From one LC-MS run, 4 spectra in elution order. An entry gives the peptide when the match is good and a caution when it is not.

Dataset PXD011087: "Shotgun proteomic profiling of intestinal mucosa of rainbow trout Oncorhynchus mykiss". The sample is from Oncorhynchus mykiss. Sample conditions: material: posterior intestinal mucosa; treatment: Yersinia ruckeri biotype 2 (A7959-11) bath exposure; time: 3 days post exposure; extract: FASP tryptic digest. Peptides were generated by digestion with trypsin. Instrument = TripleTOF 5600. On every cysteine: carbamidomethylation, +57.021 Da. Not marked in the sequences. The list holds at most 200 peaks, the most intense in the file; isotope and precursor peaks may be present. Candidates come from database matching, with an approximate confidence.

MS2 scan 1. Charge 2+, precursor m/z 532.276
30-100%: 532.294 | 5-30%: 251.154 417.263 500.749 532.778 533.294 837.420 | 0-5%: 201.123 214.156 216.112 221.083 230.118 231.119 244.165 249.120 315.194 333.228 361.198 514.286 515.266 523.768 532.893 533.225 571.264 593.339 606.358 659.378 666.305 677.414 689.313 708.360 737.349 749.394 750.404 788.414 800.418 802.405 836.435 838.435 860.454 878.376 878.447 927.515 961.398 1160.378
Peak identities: -
Interpretation: unassigned

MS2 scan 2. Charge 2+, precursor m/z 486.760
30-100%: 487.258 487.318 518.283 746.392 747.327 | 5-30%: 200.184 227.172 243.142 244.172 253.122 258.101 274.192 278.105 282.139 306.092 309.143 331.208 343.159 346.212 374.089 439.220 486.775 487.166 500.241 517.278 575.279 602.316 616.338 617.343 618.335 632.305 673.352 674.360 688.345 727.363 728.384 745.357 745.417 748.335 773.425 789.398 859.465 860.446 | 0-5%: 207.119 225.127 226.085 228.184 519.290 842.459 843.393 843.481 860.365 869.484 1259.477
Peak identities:
ion	m/z
y2	274.192
b3-H2O	282.139
y4-NH3	500.241
y4	517.278
y5	616.338
y6	673.352
y8	843.481
Interpretation: EGLGVNEVR
Estimated probability: 85%
Alternative assignments: none of these [15%]

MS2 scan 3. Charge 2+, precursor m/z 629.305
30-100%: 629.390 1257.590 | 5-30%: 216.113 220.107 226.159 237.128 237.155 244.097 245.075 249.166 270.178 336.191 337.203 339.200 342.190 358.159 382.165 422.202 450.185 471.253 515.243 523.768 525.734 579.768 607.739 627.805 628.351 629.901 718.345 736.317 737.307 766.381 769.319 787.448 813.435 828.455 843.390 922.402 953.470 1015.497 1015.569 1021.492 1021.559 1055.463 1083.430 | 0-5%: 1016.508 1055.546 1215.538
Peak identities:
ion	m/z
b2	237.128
y4	422.202
y10++	579.768
y7	736.317
y8	922.402
y9	1021.492
p	1257.590
Interpretation: VHVWNAESGMK
Estimated probability: 90%

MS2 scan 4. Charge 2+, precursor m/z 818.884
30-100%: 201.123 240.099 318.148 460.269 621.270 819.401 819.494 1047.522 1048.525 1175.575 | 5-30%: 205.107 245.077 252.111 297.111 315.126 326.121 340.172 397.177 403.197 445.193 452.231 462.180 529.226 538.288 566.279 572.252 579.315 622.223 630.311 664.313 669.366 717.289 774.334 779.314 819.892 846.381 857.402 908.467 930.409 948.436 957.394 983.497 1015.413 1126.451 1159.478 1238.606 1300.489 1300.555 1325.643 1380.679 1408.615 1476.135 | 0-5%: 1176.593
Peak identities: -
Interpretation: unassigned